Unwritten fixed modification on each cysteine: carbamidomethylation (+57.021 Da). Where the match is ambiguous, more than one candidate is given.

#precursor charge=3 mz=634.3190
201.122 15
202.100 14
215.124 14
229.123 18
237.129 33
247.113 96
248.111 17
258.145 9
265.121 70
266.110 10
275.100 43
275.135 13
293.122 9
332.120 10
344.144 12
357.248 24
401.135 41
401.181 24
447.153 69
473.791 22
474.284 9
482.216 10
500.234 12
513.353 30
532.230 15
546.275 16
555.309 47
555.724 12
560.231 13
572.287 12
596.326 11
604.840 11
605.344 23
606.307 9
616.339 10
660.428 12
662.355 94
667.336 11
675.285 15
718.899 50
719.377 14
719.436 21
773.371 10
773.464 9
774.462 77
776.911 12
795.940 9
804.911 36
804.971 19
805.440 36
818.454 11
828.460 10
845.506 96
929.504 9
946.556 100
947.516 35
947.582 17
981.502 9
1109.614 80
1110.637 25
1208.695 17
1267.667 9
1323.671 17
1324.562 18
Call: EYGDIDVYTANFRPLK
Certainty: confident, 99%
PTMs: none; Molecular formula: C87H129N21O27; Precursor error: -0.8 ppm; Matched intensity: 62%; Backbone bonds with an ion: 11 of 15; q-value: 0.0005; Organism: Corchorus olitorius; Measured neutral mass: 1899.935 Da; Order not shown by the fragments: E1-Y2, G3-D4, P14-K16
Peak assignments: 357.248: y3, 513.353: y4, 660.428: y5, 774.462: y6, 845.506: y7, 946.556: y8, 473.791: y8²⁺, 1109.614: y9, 555.309: y9²⁺, 1208.695: y10, 604.840: y10²⁺, 1323.671: y11, 662.355: y11²⁺, 718.899: y12²⁺, 804.911: y14²⁺, 293.122: b2, 828.460: y7-NH3, 929.504: y8-NH3, 596.326: y10-NH3²⁺, 795.940: y14-H2O²⁺, 275.100: b2-H2O, 332.120: b3-H2O, 447.153: b4-H2O, 560.231: b5-H2O, 675.285: b6-H2O, 265.121: a2, 201.122: int. DI-CO, 229.123: int. DI, 344.144: int. DID, 474.284: y8²⁺+i

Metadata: Source species: Corchorus olitorius. Proteins were digested with trypsin. The measurements were made on TripleTOF 6600.